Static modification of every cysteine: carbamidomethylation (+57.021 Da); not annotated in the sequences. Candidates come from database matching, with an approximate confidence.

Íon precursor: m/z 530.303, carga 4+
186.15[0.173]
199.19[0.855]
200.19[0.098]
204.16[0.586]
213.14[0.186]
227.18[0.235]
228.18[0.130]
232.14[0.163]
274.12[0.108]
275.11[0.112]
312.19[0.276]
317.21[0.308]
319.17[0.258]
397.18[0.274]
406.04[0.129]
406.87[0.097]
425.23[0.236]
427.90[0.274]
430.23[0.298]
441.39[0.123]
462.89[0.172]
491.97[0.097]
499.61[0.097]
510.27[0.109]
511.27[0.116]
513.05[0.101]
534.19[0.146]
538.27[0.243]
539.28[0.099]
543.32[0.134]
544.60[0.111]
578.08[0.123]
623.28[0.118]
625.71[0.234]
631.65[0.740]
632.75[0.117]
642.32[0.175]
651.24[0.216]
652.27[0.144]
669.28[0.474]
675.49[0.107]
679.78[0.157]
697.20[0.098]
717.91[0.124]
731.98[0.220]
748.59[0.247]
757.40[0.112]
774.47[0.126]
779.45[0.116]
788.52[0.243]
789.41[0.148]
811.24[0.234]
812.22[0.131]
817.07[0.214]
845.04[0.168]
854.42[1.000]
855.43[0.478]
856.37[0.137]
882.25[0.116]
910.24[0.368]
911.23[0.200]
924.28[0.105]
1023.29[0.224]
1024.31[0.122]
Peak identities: y(8) (854.42), a(2) (199.19), y(16)^3 (631.65), y(2) (204.16), y(8)+i (855.43), y(17)^3 (669.28), y(3) (317.21), y(4) (430.23), b(5)^2 (312.19), y(8)^2 (427.90), y(13)^2 (748.59), b(13)^2 (788.52), b(2) (227.18), y(14)^2 (817.07), y(6) (642.32), y(2)-H2O (186.15), b(14)^2 (845.04), y(5) (543.32), b(5) (623.28), y(7) (757.40), y(9)^2 (491.97)
Possible identities:
- LLCVHHYNVKPDVILLGK (0.99)
Modified residues: only the fixed ones; Molecular formula: C98H160N26O24S; Theoretical neutral mass: 2117.1820 Da; Bonds covered: 12 of 17; Observed mass: 2117.183 Da; Residues whose order the peaks leave open: C3-V4, H6-V9, G17-K18

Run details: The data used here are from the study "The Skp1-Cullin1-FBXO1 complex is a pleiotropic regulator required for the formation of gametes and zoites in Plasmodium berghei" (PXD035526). The biological material was derived from Plasmodium berghei anka. Experimental condition: strain: ANKA; extract: anti-HA co-immunoprecipitation. Low-resolution MS/MS; allow 0.5 m/z on fragment masses.